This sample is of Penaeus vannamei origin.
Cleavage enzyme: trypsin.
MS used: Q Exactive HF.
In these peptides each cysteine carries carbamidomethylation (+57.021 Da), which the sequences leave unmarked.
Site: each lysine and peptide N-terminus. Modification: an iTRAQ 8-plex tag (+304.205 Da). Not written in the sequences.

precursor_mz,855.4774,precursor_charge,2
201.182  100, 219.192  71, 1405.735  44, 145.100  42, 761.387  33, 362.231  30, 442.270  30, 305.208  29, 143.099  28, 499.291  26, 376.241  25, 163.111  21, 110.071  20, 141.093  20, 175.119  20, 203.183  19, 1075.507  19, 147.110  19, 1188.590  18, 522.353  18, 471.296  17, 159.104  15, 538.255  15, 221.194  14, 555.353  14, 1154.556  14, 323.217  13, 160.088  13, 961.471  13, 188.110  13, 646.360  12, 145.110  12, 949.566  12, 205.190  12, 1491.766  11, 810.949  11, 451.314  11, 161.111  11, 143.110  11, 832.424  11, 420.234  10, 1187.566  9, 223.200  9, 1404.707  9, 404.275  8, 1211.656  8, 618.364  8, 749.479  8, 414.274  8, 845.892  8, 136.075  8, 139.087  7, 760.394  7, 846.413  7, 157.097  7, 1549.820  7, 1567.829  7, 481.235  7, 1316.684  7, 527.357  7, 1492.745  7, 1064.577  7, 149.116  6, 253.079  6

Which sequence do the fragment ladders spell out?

Neutral precursor mass: 1708.940 Da, from m/z 855.4774 at charge 2+.

y series | from C-terminus | start H2O + H+ (19.018):
y2 522.353: +503.335 = a mass that would fit A + K(+304.21)
y4 749.479: +227.126 = a mass that would fit A + R, or L/I + N, or Q + V
y6 949.566: +200.087 = a mass that would fit A + E
y7 1064.577: +115.011 = D
y8 1211.656: +147.079 = F
MH+ exceeds the last y ion by 498.29, corresponding to a mass that would fit G + H, or P + P, after taking off the terminal +304.21

b ions in order from the N-terminus, measured from a proton (1.007):
b1 362.231: +361.224 = G with the terminal +304.21
b2 499.291: +137.060 = H
b3 646.360: +147.069 = F
b4 761.387: +115.027 = D
b5 832.424: +71.037 = A
b6 961.471: +129.047 = E
b7 1075.507: +114.036 = N
b8 1188.590: +113.083 = L/I
Beyond the last b ion, up to the whole peptide (MH+, less water): 503.35 = a mass that would fit A + K(+304.21)

Result: GHFDAENL<503.335>, incomplete where a mass is shown. Read L as L or I.

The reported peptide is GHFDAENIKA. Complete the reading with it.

503.335 = K(itraq8)A (calculated 503.337)
Whole peptide: calculated 1708.936 Da, measured 1708.940.

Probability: 99%
Fragment annotation: b4 = 761.387, b1 = 362.231, b2 = 499.291, immonium H = 110.071, b7 = 1075.507, b8 = 1188.590, y2 = 522.353, a2 = 471.296, b7 2+ = 538.255, b6 = 961.471, b3 = 646.360, y6 = 949.566, b9 2+ = 810.949, b5 = 832.424, y8 = 1211.656, a3 = 618.364, y4 = 749.479, b6 2+ = 481.235, y7 = 1064.577